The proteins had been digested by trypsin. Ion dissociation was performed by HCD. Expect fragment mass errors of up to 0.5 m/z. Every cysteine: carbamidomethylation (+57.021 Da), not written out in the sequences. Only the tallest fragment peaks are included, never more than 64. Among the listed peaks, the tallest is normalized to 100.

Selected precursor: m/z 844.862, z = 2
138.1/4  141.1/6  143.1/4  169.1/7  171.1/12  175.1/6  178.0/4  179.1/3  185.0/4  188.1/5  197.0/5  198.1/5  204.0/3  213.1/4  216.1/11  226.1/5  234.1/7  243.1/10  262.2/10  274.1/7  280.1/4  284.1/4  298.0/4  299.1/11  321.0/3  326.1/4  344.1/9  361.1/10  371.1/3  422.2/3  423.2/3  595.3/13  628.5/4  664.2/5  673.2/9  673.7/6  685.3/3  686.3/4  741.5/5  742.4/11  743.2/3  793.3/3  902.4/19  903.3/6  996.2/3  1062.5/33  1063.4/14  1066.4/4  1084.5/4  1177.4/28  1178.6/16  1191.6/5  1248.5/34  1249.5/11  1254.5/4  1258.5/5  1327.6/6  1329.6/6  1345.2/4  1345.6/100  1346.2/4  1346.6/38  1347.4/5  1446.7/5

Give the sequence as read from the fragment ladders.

With m/z 844.862 and charge 2+, the precursor has a neutral mass of 1687.709 Da.

For the y series, read from the C-terminus and start from water plus a proton (19.018):
y1 175.1: +156.1 = R
y2 262.2: +87.1 = S
y3 361.1: +98.9 = V
y5 595.3: +234.2 = possibly A + Y, or F + S, or H + P, or M(+15.99) + S
y6 742.4: +147.1 = F
y7 902.4: +160.0 = C(+57.02)
y8 1062.5: +160.1 = C(+57.02)
y9 1177.4: +114.9 = D
y10 1248.5: +71.1 = A
y11 1345.6: +97.1 = P
y12 1446.7: +101.1 = T
From: last y ion; to: whole peptide (MH+); difference: 242.0 = possibly E + L/I, or K/Q + N

For the b series, read from the N-terminus and start from a proton (1.007):
b ion 243.1: +242.1 = possibly E + L/I, or K/Q + N
b ion 344.1: +101.0 = T

Together the steps give {242.1}TPADCCF{234.2}VSR, with each open stretch written as its mass.

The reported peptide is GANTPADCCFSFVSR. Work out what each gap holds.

242.1 = GAN (calculated 242.102)
234.2 = SF (calculated 234.100)
Whole peptide: calculated 1687.708 Da, measured 1687.709.

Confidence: 0.99
Marked peaks: [(175.1, "y(1)"), (226.1, "b(3)-17"), (243.1, "b(3)"), (262.2, "y(2)"), (326.1, "b(4)-18"), (344.1, "b(4)"), (361.1, "y(3)"), (595.3, "y(5)"), (673.2, "y(11)^2+"), (742.4, "y(6)"), (743.2, "y(6) 13C"), (902.4, "y(7)"), (903.3, "y(7) 13C"), (1062.5, "y(8)"), (1063.4, "y(8) 13C"), (1066.4, "a(10)"), (1177.4, "y(9)"), (1178.6, "y(9) 13C"), (1248.5, "y(10)"), (1249.5, "y(10) 13C"), (1327.6, "y(11)-18"), (1345.6, "y(11)"), (1446.7, "y(12)")]